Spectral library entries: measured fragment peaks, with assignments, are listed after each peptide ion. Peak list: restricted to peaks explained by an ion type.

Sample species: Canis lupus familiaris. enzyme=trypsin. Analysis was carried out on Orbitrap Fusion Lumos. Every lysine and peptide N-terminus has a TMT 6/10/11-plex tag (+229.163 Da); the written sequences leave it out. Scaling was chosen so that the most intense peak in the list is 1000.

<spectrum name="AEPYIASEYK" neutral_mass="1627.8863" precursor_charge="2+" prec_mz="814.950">
<mz>136.075 230.170 233.129 261.124 273.212 301.207 376.276 402.255 430.250 527.305 539.340 662.371 668.386 690.367 755.415 803.450 805.949 826.453 874.489 939.535 1090.562 1199.654</mz>
<height>94 1000 170 104 257 404 428 401 787 138 340 226 124 352 268 393 224 620 150 176 167 548</height>
<assignment>"imm Y" "tag ion" "int(PY-CO)" "int(PY)" "a1" "b1" "y1" "a2" "b2" "b3" "y2" "a4" "y3" "b4" "y4" "b5" "parent-H2O²⁺" "y5" "b6" "y6" "b8" "y8"</assignment>
</spectrum>
Probability correct: 99%

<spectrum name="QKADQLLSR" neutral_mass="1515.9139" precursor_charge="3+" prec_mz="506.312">
<mz>158.092 175.119 230.170 245.125 262.151 330.234 358.207 358.228 488.321 500.308 544.329 580.353 599.349 616.377 901.551 1029.612 1142.695 1255.775</mz>
<height>167 501 706 210 117 166 116 116 166 196 111 161 135 643 940 1000 509 198</height>
<assignment>"y1-NH3" "y1" "tag ion" "y2-NH3" "y2" "a1" "y3-NH3" "b1" "y4" "parent-H2O³⁺" "int(KAD)" "y8²⁺" "y5-NH3" "y5" "b4" "b5" "b6" "b7"</assignment>
</spectrum>
Probability correct: 99%

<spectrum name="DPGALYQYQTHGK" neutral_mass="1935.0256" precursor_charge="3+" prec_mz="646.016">
<mz>110.071 136.075 230.170 285.681 345.197 376.276 433.297 499.271 542.315 570.309 570.357 655.398 671.405 683.393 781.457 796.432 799.461 846.457 944.522 962.530 974.516 1137.576</mz>
<height>226 688 803 274 429 413 1000 168 119 748 568 161 450 989 418 117 148 434 90 170 498 115</height>
<assignment>"imm H" "imm Y" "tag ion" "y3²⁺" "b1" "y1" "y2" "b3" "a4" "b4" "y3" "a5" "y4" "b5" "y5-H2O" "y12²⁺" "y5" "b6" "y6-H2O" "y6" "b7" "b8"</assignment>
</spectrum>
Probability correct: 99%

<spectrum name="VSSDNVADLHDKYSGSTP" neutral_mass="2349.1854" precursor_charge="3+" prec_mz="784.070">
<mz>110.071 116.071 217.118 230.170 301.242 329.240 416.269 618.329 691.840 732.373 902.478 1017.506 1130.591</mz>
<height>281 120 75 1000 127 144 139 435 119 811 91 891 177</height>
<assignment>"imm H" "y1" "y2" "tag ion" "a1" "b1" "b2" "b4" "b11²⁺" "b5" "b7" "b8" "b9"</assignment>
</spectrum>
Probability correct: 99%